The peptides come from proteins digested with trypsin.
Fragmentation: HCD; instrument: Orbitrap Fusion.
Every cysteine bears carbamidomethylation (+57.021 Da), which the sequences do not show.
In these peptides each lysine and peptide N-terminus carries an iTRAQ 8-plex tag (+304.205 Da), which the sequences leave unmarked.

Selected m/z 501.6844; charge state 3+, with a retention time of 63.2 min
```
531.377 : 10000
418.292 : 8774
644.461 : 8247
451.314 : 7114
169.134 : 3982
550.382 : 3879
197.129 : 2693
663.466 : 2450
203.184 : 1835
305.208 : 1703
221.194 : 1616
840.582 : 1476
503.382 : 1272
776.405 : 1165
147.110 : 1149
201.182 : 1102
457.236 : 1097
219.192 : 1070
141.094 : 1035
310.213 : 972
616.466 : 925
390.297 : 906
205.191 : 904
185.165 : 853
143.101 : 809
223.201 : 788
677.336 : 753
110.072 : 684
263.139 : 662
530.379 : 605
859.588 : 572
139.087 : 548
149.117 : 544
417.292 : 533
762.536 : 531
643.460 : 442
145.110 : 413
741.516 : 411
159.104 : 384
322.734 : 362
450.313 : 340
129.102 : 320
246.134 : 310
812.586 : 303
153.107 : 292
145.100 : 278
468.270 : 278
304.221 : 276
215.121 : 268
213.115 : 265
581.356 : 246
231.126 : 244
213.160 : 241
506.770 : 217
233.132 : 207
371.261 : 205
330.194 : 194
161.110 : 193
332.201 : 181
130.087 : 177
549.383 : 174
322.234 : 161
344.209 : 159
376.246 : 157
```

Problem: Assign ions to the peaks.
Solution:
451.314  y1
550.382  y2
663.466  y3
762.536  y4
859.588  y5
418.292  b1
531.377  b2
644.461  b3
741.516  b4
840.582  b5
390.297  a1
503.382  a2
616.466  a3
812.586  a5
169.134  int. PV-28
185.165  int. VL-28
197.129  int. PV
213.160  int. VL
310.213  int. LPV

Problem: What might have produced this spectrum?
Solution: LLLPVLVK
Est. probability: 99%
Close rivals: nothing close

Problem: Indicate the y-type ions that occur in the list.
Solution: y1, y2, y3, y4 and y5.

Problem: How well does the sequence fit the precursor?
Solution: The expected m/z is 501.6880, making the error -7.1 ppm.